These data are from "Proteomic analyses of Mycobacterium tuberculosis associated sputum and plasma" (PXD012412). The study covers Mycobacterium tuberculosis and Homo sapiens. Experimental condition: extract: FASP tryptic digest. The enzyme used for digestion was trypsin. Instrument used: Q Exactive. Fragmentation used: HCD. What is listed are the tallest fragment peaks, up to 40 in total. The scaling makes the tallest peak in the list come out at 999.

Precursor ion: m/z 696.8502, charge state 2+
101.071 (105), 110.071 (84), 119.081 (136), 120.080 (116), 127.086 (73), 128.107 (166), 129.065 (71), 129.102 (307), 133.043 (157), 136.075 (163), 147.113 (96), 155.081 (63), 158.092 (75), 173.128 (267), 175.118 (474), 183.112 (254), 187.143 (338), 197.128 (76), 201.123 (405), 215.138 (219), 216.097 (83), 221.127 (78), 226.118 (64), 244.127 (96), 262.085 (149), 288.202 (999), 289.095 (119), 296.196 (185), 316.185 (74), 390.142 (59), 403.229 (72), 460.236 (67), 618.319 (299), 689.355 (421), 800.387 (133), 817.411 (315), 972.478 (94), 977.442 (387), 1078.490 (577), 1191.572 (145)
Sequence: unassigned
Observed mass: 1391.686 Da